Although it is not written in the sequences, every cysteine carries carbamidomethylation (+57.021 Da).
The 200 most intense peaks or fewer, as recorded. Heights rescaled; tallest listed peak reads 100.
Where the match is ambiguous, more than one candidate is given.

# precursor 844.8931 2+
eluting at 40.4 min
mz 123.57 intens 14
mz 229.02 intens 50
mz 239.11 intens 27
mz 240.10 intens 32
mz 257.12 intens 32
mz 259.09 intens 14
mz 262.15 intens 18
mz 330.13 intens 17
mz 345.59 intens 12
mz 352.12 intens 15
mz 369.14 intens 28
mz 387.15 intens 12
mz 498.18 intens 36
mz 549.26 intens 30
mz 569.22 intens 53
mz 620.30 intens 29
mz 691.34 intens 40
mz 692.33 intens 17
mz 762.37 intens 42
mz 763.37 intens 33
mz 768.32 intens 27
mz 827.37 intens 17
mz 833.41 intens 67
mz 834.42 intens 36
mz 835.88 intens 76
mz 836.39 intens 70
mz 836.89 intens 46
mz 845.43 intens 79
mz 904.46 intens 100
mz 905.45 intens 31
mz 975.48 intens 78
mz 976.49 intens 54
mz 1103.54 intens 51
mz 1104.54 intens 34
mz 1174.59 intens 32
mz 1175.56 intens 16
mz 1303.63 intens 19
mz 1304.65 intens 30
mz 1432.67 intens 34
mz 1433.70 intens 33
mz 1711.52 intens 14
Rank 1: QQEEAQAAAAAASAESR
Match confidence: firm
Formula: C66H109N23O29
Calculated monoisotopic mass: 1687.7762 Da
Precursor error: -2.7 ppm
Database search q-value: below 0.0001
From protein: Sodium channel protein type 2 subunit alpha (SCN2A, Q99250)
Neutral mass: 1687.772 Da
Order taken from the database: S13-E15, S16-R17
Peak labels:
y(10): 904.46
y(11): 975.48
precursor-H2O(2+): 835.88
precursor-H2O(2+) iso1: 836.39
y(9): 833.41
y(11) iso1: 976.49
b(5)-NH3: 569.22
y(12): 1103.54
precursor-H2O(2+) iso2: 836.89
y(8): 762.37
y(7): 691.34
b(4)-NH3: 498.18
y(9) iso1: 834.42
y(12) iso1: 1104.54
y(15): 1432.67
y(8) iso1: 763.37
b(2)-NH3: 240.10
b(2): 257.12
y(13): 1174.59
y(10) iso1: 905.45
y(5): 549.26
y(6): 620.30
b(3)-NH3: 369.14
b(7)-NH3: 768.32
b(2)-H2O: 239.11
y(14): 1303.63
y(2): 262.15
internal EEA: 330.13
internal EE: 259.09
internal QEE: 387.15

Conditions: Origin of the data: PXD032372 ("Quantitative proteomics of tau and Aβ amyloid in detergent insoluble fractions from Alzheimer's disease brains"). Species: Homo sapiens. The sample: material: frontal cortex; clinical group: Alzheimer's disease. Peptides were generated by digestion with trypsin. Spectra were recorded on Orbitrap Eclipse using HCD fragmentation.